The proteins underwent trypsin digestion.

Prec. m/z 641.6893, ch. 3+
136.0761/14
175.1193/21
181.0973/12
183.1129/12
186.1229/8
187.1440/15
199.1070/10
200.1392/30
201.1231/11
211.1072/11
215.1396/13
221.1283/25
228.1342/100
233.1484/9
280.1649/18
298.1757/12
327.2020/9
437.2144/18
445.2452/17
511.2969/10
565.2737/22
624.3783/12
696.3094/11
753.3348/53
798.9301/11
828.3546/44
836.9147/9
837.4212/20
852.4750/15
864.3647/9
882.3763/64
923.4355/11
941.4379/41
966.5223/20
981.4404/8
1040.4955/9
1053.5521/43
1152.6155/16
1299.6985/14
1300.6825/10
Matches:
1. INVPTVFVSGGPMLAGHVK (99%)
Formula: C88H143N23O23S | Calculated mass: 1922.0448 Da | Error: +0.7 ppm | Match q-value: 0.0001 | Precursor neutral mass: 1922.046 Da | Order taken from the database: I1-N2, P4-V6, P12-L14, A15-K19
Fragment ions: 511.2969 = y5 | 852.4750 = y8 | 966.5223 = y10 | 1053.5521 = y11 | 1152.6155 = y12 | 798.9301 = y16²⁺ | 228.1342 = b2 | 327.2020 = b3 | 624.3783 = b6 | 211.1072 = b2-NH3 | 200.1392 = a2 | 280.1649 = internal VPT-H2O | 298.1757 = internal VPT | 445.2452 = internal PTVF